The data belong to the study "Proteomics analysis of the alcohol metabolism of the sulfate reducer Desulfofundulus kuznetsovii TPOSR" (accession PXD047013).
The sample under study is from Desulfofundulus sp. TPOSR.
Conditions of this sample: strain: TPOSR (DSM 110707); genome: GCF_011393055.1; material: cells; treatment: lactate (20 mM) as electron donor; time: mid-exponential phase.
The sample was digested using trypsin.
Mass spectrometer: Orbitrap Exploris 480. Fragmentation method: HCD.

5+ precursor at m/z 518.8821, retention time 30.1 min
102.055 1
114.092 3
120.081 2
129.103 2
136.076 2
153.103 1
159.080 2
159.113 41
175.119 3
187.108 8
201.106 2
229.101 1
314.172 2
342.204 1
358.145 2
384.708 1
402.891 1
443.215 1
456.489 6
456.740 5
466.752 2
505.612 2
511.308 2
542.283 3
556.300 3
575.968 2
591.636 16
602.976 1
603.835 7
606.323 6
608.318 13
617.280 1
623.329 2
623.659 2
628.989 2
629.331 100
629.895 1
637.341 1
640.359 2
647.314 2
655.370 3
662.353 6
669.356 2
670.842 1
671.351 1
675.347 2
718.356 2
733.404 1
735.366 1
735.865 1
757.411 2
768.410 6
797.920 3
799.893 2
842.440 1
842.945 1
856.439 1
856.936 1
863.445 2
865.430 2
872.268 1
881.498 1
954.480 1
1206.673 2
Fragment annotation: 175.119 is y1 +R, 511.308 is y4 +HKA, 640.359 is y5 +E, 768.410 is y6 +Q, 384.708 is y6 2+, 881.498 is y7 +I, 1206.673 is y10 +PEV, 603.835 is y10 2+, 402.891 is y10 3+, 669.356 is y11 2+ +M, 733.404 is y12 2+ +K, 797.920 is y13 2+ +E, 863.445 is y14 2+ +M, 575.968 is y14 3+, 608.318 is y15 3+ +P, 314.172 is b3 +IAE, 556.300 is b5 +LE, 655.370 is b6 +V, 623.329 is y5-NH3, 102.055 is imm E
Proposed peptides: {"IAELEVLPMEKMPEVIQEHKAR": 0.99}
Molecular formula: C114H192N30O34S2
Precursor error: +3.2 ppm
Matched intensity: 20%
Backbone bonds with an ion: 14 of 21
Precursor neutral mass: 2589.374 Da
Order not shown by the fragments: I1-E3, L4-E5, P13-V15, H19-A21